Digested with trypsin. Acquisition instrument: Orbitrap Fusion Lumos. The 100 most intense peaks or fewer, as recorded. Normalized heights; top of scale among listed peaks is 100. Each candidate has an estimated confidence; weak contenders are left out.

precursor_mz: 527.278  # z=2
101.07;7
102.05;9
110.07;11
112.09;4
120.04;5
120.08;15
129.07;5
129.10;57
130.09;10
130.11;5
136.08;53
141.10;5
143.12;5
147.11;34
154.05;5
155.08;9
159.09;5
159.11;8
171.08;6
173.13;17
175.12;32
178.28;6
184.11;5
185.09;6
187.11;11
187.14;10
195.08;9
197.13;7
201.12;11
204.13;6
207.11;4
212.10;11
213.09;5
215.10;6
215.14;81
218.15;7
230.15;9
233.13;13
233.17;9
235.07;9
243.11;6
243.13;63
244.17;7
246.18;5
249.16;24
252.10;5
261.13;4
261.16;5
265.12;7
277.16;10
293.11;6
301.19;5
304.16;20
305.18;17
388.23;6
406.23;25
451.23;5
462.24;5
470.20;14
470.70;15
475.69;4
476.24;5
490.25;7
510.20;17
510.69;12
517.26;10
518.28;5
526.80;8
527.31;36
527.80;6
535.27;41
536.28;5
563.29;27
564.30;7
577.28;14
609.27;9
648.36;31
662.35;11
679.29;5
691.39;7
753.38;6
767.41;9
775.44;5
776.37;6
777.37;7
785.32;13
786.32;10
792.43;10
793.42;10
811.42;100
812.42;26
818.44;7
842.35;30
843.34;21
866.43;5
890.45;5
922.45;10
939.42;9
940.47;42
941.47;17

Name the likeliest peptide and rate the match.
1. IEYIETSAK - very high

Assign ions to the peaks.
102.05 Imm-E | 129.10 y1-H2O | 130.09 y1-NH3 | 130.11 y1-H2O M+1 | 136.08 Imm-Y | 147.11 y1 | 201.12 y2-NH3 | 215.14 a2 | 218.15 y2 | 243.13 b2 | 249.16 internal YI-CO | 265.12 internal EY-CO | 277.16 internal YI | 293.11 internal EY | 305.18 y3 | 406.23 y4 | 517.26 y5-H2O | 535.27 y5 | 536.28 y5 M+1 | 648.36 y6 | 793.42 y7-H2O | 811.42 y7 | 812.42 y7 M+1 | 922.45 y8-H2O | 940.47 y8 | 941.47 y8 M+1

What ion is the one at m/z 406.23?
The peak at m/z 406.23 is the ion y4, which here means the last 4 residues (TSAK), charge 1+.